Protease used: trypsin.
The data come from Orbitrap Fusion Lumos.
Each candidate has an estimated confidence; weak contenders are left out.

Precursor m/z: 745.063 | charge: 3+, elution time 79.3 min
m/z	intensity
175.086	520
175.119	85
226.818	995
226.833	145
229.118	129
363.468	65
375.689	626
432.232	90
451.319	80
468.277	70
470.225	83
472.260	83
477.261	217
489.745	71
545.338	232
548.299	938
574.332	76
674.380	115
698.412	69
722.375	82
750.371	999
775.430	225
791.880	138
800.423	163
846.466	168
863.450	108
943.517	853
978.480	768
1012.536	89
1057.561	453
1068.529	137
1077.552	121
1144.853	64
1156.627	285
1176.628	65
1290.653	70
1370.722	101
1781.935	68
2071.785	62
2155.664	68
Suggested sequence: (+304.21)-GDAW(+15.99)IDVVNPATEAVISR, fairly confident
PTMs: a TMTpro tag on the N-terminus and oxidation on W4; Chemical formula: C92[13C]7H158N24[15N]2O32; Calculated monoisotopic mass: 2232.1711 Da; Intensity explained: 63%; Residues the ladder does not order: G1-D2, A14-S17
Annotation:
  175.119 y1+
  229.118 internal-ID
  470.225 internal-PATEA
  472.260 y9++
  477.261 b2+
  545.338 y5+
  548.299 b3+
  674.380 y6+
  722.375 a4+
  750.371 b4+
  775.430 y7+
  846.466 y8+
  863.450 b5+
  943.517 y9+
  978.480 b6+
  1057.561 y10+
  1077.552 b7+
  1156.627 y11+
  1176.628 b8+
  1290.653 b9+
  1370.722 y13+